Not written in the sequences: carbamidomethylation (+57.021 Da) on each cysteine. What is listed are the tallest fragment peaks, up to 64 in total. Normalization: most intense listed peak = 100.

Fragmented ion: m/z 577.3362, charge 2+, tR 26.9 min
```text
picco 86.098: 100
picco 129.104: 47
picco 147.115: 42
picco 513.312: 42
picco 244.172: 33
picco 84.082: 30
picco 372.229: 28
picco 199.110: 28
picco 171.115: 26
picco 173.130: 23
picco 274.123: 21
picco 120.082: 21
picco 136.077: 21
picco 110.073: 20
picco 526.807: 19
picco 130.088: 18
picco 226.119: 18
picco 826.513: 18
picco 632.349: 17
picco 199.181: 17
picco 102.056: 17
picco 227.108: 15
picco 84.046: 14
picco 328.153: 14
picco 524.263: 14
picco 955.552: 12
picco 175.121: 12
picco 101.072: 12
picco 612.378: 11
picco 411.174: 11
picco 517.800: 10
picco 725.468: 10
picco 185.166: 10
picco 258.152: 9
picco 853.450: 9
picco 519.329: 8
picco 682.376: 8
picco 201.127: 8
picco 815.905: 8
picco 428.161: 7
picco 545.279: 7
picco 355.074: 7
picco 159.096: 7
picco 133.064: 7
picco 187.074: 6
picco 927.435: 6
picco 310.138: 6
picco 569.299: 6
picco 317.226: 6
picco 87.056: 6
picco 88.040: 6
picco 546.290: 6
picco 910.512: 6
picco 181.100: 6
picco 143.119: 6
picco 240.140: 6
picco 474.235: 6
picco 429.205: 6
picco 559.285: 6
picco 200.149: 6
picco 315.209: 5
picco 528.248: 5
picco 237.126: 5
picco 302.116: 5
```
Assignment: TPETLVPTAPK (near certain)
PTMs: none; Monoisotopic mass: 1152.6390 Da; Mass error: +16.3 ppm; Share of listed intensity explained: 55%; Bonds covered: 9 of 10; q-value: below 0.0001; Source protein: Mediator of DNA damage checkpoint protein 1 (MDC1, Q14676); Neutral mass: 1152.658 Da; Residues whose order the peaks leave open: P7-T8
Matched peaks:
| m/z | ion |
|---|---|
| 147.12 | y1 |
| 244.17 | y2 |
| 315.21 | y3 |
| 513.31 | y5 |
| 612.38 | y6 |
| 725.47 | y7 |
| 826.51 | y8 |
| 955.55 | y9 |
| 526.81 | y10²⁺ |
| 199.11 | b2 |
| 328.15 | b3 |
| 429.21 | b4 |
| 910.51 | b9 |
| 129.10 | y1-H2O |
| 130.09 | y1-NH3 |
| 517.80 | y10-H2O²⁺ |
| 181.10 | b2-H2O |
| 310.14 | b3-H2O |
| 171.12 | a2 |
| 84.05 | imm(E-H2O) |
| 84.08 | imm(K-NH3) |
| 86.10 | imm(L/I) |
| 102.06 | imm(E) |

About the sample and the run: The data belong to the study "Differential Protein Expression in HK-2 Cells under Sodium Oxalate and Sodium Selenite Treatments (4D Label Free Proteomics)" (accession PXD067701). This one is from Homo sapiens. Urea lysis, FASP trypsin digestion; nanoLC (EASY nLC 1200, 30 cm C18, 150 min gradient) on Q Exactive HF-X, data-dependent acquisition, HCD top 60. Conditions of this sample: strain: HK-2; material: cells; treatment: sodium oxalate. Protease for the digest: trypsin. Dissociation method: HCD.